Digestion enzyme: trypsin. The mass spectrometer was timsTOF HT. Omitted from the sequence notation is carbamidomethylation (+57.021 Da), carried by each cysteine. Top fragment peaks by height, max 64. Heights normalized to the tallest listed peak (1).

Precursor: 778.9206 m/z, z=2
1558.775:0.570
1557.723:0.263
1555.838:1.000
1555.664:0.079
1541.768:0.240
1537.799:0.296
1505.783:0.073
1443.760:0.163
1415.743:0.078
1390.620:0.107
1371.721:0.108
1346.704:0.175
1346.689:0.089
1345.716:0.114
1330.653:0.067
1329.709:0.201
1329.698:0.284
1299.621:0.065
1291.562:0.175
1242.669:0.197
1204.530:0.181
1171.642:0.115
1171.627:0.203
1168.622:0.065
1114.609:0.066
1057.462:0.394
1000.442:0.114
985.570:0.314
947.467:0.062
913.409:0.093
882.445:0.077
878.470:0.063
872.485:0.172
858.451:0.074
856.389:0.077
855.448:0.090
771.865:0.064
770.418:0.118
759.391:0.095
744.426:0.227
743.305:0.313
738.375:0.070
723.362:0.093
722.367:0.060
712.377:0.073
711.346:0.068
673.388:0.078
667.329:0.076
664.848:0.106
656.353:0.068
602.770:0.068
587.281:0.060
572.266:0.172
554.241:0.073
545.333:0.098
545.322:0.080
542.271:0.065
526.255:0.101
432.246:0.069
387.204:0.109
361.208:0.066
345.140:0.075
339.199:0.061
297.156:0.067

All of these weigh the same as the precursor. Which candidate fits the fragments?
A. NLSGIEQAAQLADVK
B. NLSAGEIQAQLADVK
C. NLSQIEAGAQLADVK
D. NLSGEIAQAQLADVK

(B)
Count of matched b and y ions: 7 for A, 12 for B, 9 for C and 8 for D.

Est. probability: 0.99
Interpreted peaks: b3-H2O = 297.156, SAGE internal = 345.140, y3 = 361.208, y4 = 432.246, y5 = 545.333, b6 = 572.266, y6 = 673.388, y7 = 744.426, y8-NH3 = 855.448, y8 = 872.485, y9 = 985.570, y10 = 1114.609, y11 = 1171.627, y12 = 1242.669, y13 = 1329.698